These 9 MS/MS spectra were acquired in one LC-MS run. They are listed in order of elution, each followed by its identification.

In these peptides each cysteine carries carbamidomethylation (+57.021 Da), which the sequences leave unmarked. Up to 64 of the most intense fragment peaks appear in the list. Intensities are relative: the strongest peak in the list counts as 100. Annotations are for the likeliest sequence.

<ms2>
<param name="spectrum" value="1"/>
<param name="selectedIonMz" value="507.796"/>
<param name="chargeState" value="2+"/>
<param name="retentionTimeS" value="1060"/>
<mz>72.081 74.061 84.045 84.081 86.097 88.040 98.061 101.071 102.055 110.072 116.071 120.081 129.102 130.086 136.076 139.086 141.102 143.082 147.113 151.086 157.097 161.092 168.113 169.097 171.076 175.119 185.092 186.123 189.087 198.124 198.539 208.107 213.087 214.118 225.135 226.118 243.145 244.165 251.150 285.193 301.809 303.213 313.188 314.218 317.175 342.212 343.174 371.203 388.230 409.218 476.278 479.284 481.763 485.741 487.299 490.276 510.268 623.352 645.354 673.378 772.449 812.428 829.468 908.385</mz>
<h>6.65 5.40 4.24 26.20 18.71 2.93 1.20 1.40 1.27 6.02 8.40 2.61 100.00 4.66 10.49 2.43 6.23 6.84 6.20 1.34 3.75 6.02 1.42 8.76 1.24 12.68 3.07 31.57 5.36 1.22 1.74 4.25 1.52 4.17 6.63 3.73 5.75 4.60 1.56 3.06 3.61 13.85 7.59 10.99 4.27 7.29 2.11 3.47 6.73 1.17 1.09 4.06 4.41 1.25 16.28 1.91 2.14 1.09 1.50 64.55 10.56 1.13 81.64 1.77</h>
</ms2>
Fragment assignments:
- internal GV-CO, 129.102
- y7, 829.468
- y5, 673.378
- b2, 186.123
- K-NH3 immonium, 84.081
- y4, 487.299
- y1, 175.119
- a4, 314.218
- y6, 772.449
- b2-NH3, 169.097
- internal VNV, 313.188
- b4, 342.212
- y3, 388.230
- V immonium, 72.081
- b3-H2O, 225.135
- b3, 243.145
- internal VN, 214.118
- y8++, 479.284
- internal GV, 157.097
- b3-NH3, 226.118
- b7++, 371.203
- internal KGV, 285.193
- internal GVW, 343.174
- b2-H2O, 168.113
Possible peptides:
- GKGVWVNVR (prob. 99%)
PTMs: none | Species: Sordaria macrospora

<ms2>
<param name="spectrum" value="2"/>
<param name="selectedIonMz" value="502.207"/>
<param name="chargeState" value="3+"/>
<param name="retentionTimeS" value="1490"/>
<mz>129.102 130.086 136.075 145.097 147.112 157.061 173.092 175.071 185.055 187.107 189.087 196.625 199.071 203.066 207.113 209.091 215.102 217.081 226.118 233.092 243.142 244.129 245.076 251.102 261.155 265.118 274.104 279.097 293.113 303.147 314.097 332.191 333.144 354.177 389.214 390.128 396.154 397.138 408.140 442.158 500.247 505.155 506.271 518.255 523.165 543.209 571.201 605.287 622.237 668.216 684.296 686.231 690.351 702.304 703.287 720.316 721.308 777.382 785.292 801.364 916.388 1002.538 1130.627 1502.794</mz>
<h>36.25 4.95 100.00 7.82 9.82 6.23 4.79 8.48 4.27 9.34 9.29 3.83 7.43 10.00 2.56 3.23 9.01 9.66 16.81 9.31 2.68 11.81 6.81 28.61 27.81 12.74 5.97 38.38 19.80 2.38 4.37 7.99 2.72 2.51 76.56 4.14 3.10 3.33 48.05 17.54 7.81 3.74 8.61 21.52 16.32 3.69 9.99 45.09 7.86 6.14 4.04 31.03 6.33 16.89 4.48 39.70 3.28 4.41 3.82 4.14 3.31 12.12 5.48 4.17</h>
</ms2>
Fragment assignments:
- Y immonium, 136.075
- y4, 389.214
- internal DYE, 408.140
- y6, 605.287
- y7, 720.316
- b2, 279.097
- y1-H2O, 129.102
- b5, 686.231
- a2, 251.102
- y2, 261.155
- y5, 518.255
- internal YE, 293.113
- b3, 442.158
- y7-H2O, 702.304
- internal DYED, 523.165
- internal YE-CO, 265.118
- y2-NH3, 244.129
- internal DS, 203.066
- b4, 571.201
- y1, 147.112
- internal SE, 217.081
- internal DV-CO, 187.107
- internal SE-CO, 189.087
- internal DV, 215.102
- internal DS-CO, 175.071
- y3, 332.191
- y5-H2O, 500.247
- internal SE-H2O, 199.071
- internal ED, 245.076
- b5-H2O, 668.216
- internal SEG, 274.104
- y1-NH3, 130.086
- y7-NH3, 703.287
- internal DS-H2O, 185.055
- internal DYE-H2O, 390.128
- y8-H2O, 801.364
- b6, 785.292
- a4, 543.209
- y9-H2O, 916.388
- y2-H2O, 243.142
- y6++, 303.147
Possible peptides:
- YDYEDVDSEGANK (prob. 99%)
PTMs: none | Species: Sordaria macrospora
Likely also present: ATSDEEIEKPKSPSPFSR (4+), giving b2 173.092, y4 506.271, y6 690.351, y7 777.382, y9 1002.538, y10 1130.627

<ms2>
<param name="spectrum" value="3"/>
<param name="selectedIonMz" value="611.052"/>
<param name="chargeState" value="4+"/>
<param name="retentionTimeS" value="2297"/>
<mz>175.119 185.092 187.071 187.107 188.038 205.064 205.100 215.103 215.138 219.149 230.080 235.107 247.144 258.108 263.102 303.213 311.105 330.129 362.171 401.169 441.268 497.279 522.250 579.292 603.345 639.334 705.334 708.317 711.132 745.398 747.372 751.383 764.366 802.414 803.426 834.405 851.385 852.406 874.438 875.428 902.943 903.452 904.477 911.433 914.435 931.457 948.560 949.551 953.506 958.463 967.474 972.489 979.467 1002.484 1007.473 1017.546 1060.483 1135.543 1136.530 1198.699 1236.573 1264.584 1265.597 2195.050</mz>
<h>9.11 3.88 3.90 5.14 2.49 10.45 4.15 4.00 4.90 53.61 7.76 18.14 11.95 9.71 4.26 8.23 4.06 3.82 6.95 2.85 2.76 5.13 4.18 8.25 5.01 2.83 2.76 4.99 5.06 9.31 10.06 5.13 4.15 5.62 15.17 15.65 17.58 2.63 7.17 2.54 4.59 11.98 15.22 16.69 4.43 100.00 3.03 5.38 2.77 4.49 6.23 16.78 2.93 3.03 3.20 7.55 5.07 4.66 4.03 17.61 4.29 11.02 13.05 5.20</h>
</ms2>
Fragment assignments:
- y8, 931.457
- a2, 219.149
- y7, 834.405
- b2, 247.144
- y6, 747.372
- y2, 303.213
- b3, 362.171
- y19, 2195.050
- y16++, 902.943
- y17-NH3++, 958.463
- y8-NH3, 914.435
- internal EPSS, 401.169
Possible peptides:
- FVDFQTGRPVAYEPSSNQDRK (prob. 90%)
PTMs: none | Species: Sordaria macrospora

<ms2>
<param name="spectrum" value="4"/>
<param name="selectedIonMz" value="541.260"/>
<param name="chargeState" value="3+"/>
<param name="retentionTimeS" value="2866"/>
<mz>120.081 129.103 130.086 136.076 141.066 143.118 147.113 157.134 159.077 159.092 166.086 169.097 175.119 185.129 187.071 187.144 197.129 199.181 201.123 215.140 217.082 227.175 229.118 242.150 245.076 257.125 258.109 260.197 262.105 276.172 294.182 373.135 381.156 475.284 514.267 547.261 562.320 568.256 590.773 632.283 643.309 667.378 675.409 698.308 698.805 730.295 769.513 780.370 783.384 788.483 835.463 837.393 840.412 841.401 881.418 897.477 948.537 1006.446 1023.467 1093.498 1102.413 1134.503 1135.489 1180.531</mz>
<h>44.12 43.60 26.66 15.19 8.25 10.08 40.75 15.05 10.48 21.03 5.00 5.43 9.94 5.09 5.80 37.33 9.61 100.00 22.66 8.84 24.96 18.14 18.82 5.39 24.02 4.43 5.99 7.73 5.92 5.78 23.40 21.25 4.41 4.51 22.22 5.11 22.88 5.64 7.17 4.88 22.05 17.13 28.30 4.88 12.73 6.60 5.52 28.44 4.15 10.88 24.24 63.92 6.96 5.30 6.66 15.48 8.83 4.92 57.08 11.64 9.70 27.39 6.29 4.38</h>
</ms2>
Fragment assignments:
- a2, 199.181
- y7, 837.393
- y8, 1023.467
- F immonium, 120.081
- y1-H2O, 129.103
- y1, 147.113
- y6, 780.370
- y9-NH3, 1134.503
- y1-NH3, 130.086
- internal DE-CO, 217.082
- internal DE, 245.076
- y2, 294.182
- internal LD-CO, 201.123
- y4, 514.267
- y5, 643.309
- internal DEQ, 373.135
- W immonium, 159.092
- internal LD, 229.118
- b2, 227.175
- Y immonium, 136.076
- internal EG-CO, 159.077
- internal EQ, 258.109
- internal EG, 187.071
- y2-H2O, 276.172
- y8-NH3, 1006.446
- y10-NH3++, 632.283
- y11++, 698.308
Possible peptides:
- LLDEQWGHEGYFK (prob. 99%)
PTMs: none | Species: Sordaria macrospora

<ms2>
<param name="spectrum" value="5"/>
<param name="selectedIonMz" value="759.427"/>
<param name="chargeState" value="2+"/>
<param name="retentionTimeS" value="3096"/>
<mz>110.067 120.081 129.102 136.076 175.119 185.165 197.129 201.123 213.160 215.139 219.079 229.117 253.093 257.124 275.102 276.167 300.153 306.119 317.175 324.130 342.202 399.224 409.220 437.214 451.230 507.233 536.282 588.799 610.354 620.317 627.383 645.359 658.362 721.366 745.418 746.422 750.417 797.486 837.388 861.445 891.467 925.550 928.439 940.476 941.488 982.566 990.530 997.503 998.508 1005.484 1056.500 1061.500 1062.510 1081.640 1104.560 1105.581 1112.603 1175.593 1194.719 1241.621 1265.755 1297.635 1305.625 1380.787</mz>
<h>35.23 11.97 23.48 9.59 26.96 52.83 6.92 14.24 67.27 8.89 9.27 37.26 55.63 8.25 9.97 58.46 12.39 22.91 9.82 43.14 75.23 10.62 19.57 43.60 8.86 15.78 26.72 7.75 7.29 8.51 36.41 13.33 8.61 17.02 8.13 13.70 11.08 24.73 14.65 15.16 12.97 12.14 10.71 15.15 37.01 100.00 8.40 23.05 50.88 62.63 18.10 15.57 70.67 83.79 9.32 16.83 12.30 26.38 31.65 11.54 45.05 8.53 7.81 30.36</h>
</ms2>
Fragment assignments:
- y9, 982.566
- y10, 1081.640
- b2, 253.093
- y12, 1265.755
- b4, 437.214
- b3, 324.130
- y5, 627.383
- y11, 1194.719
- y13, 1380.787
- y1, 175.119
- b5, 536.282
- y7, 797.486
- b3-H2O, 306.119
- a4, 409.220
- b7, 721.366
- b9, 891.467
- internal DAI, 300.153
- y8, 925.550
- p-H2O++, 750.417
- internal DAIV, 399.224
- y5-NH3, 610.354
Possible peptides:
- HDAIVGQGIPIIER (prob. 99%)
PTMs: none | Species: Sordaria macrospora

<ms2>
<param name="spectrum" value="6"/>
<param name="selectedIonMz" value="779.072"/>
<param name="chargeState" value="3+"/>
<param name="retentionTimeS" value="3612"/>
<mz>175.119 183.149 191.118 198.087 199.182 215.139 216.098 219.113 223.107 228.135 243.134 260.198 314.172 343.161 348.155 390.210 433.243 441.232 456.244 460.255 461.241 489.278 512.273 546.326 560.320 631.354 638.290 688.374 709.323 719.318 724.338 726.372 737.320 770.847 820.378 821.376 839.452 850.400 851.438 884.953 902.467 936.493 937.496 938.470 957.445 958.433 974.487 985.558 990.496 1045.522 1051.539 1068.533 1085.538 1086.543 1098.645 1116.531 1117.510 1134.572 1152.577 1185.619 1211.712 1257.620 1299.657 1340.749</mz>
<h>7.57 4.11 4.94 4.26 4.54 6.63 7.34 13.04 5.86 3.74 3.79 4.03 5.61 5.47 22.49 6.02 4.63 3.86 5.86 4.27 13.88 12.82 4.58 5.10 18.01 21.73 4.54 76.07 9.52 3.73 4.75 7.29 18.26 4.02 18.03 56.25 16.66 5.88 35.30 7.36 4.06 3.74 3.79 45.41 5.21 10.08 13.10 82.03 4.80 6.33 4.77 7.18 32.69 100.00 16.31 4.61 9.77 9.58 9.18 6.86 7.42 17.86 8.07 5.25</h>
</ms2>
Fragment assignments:
- y7, 688.374
- y9, 938.470
- y8, 851.438
- y10, 1085.538
- y6, 631.354
- y5, 560.320
- y4, 489.278
- b10-NH3, 1134.572
- y1, 175.119
- y3, 390.210
Possible peptides:
- IKEYSTTLNTVFSYGAAVNTR (prob. 99%)
PTMs: none | Species: Sordaria macrospora
Likely also present: FAELLPEKIEEIK (2+), giving b2 219.113, y2 260.198, b3 348.155, b4 461.241, y8 985.558, y9 1098.645

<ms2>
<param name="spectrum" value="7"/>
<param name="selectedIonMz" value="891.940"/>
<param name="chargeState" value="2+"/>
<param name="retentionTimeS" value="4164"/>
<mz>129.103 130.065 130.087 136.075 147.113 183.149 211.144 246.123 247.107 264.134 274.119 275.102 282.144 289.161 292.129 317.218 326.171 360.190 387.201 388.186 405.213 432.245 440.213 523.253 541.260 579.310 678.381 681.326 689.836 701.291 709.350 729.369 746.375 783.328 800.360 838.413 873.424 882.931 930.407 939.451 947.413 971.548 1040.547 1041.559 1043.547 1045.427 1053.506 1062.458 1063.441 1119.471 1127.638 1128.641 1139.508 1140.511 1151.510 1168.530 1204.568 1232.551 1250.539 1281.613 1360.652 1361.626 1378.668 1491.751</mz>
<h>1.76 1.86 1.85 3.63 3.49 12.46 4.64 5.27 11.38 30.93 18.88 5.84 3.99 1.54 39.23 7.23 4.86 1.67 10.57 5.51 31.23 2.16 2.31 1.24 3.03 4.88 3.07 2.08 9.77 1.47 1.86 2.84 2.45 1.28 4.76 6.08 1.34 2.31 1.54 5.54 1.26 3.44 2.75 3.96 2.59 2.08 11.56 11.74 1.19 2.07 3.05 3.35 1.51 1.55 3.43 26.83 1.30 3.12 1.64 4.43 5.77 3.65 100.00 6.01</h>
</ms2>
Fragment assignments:
- y12, 1378.668
- b2, 292.129
- b3, 405.213
- a2, 264.134
- y10, 1168.530
- b2-H2O, 274.119
- internal IP-CO, 183.149
- y9, 1053.506
- b3-H2O, 387.201
- y12++, 689.836
- y3, 317.218
- y7, 838.413
- y13, 1491.751
- b2-NH3, 275.102
- y12-H2O, 1360.652
- y8, 939.451
- b3-NH3, 388.186
- y5, 579.310
- internal PID, 326.171
- internal IP, 211.144
- y11, 1281.613
- Y immonium, 136.075
- y1, 147.113
- y10-NH3, 1151.510
- y6, 678.381
- internal PIDNT, 541.260
- y13++, 746.375
- p-H2O++, 882.931
- internal PIDN, 440.213
- y4, 432.245
- y12-NH3++, 681.326
- y1-NH3, 130.087
- y1-H2O, 129.103
- internal PIDNTC, 701.291
- b10, 1204.568
Possible peptides:
- QYIPIDNTCVFDGIK (prob. 99%)
PTMs: only the fixed ones | Species: Sordaria macrospora

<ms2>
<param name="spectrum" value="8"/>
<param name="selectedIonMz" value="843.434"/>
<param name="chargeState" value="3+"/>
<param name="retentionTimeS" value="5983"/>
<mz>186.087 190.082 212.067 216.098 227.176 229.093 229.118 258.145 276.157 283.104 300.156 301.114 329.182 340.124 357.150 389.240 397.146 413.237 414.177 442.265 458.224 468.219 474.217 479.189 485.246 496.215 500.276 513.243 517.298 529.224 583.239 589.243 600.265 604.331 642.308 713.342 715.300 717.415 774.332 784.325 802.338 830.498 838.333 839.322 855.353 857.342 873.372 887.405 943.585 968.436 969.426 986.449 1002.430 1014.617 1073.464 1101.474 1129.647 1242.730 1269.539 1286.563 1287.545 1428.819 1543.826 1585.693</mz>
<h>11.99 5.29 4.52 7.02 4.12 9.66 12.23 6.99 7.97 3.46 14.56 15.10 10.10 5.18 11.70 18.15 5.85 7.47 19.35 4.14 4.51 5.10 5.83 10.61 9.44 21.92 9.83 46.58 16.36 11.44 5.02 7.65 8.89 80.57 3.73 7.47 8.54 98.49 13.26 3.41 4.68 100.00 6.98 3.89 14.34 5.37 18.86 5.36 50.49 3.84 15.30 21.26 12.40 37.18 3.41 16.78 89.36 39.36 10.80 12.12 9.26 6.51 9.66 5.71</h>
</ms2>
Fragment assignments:
- y7, 830.498
- y6, 717.415
- y10, 1129.647
- y5, 604.331
- y8, 943.585
- b5, 513.243
- y11, 1242.730
- y9, 1014.617
- b5-NH3, 496.215
- b10, 986.449
- b4, 414.177
- b9, 873.372
- y3, 389.240
- b11, 1101.474
- y4, 517.298
- b10-NH3, 969.426
- internal DGQ, 301.114
- internal ALD, 300.156
- b9-H2O, 855.353
- internal LD, 229.118
- b13, 1286.563
- internal QG, 186.087
- b3, 357.150
- b13-NH3, 1269.539
- internal LSQ, 329.182
- y4-NH3, 500.276
- b2, 229.093
- a5, 485.246
- b7, 715.300
- y2, 276.157
- internal LDAL, 413.237
- internal SQ, 216.098
- y2-H2O, 258.145
- b4-NH3, 397.146
- b16, 1585.693
- b3-NH3, 340.124
- b8, 802.338
- b2-NH3, 212.067
- internal SQLE, 458.224
- internal ILSQ, 442.265
- internal LI, 227.176
- b10-H2O, 968.436
- b8-H2O, 784.325
Possible peptides:
- NNQGVSDSALDGQLDALILSQLEK (prob. 99%)
PTMs: none | Species: Sordaria macrospora

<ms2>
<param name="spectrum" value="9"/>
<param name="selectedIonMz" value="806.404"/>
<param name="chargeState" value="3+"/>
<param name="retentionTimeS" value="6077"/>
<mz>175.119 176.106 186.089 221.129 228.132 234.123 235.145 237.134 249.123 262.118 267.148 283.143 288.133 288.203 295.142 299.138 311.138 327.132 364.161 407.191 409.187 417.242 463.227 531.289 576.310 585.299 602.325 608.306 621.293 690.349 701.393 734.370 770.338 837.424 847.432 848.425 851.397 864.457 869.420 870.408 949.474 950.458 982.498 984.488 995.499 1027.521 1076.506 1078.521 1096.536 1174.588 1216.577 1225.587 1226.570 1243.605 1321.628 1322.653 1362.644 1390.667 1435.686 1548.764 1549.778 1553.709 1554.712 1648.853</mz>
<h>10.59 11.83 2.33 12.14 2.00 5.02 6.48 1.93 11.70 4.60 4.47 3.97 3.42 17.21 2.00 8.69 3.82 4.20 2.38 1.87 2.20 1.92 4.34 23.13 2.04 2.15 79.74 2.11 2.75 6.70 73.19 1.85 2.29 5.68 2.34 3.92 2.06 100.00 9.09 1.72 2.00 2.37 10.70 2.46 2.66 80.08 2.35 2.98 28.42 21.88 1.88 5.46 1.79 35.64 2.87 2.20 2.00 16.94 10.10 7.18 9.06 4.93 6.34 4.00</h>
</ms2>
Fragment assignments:
- y7, 864.457
- y8, 1027.521
- y5, 602.325
- y6, 701.393
- b11, 1243.605
- b10, 1096.536
- y4, 531.289
- y9, 1174.588
- y2, 288.203
- b12, 1390.667
- a2, 221.129
- b2, 249.123
- b9, 982.498
- y1, 175.119
- y11, 1435.686
- b8, 869.420
- internal YY-CO, 299.138
- b11-H2O, 1225.587
- internal NF-CO, 234.123
- internal NF, 262.118
- internal FF-CO, 267.148
- internal PEHV, 463.227
- internal YY, 327.132
- internal FY-CO, 283.143
- internal FY, 311.138
- b3-H2O, 288.133
- b10-H2O, 1078.521
- internal PEH, 364.161
- y7-NH3, 847.432
- internal AN, 186.089
- b7, 770.338
- internal NFF, 409.187
- y5-NH3, 585.299
- b8-H2O, 851.397
- internal PEHVI, 576.310
- internal IN, 228.132
- internal FF, 295.142
- internal HV, 237.134
- y3, 417.242
- b4, 407.191
- b11-NH3, 1226.570
Possible peptides:
- FTGTPEHVINFFYYVANELR (prob. 99%)
PTMs: none | Species: Sordaria macrospora

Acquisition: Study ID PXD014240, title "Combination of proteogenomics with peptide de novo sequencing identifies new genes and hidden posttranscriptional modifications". Sample from Sordaria macrospora. Sample details: strain: R19027 (wild type); genotype: wild type; genome: PRJNA391581; material: mycelium; time: 7 days; medium: BMM liquid medium; method: trypsin digestion, pH 8. Protein cleavage by trypsin.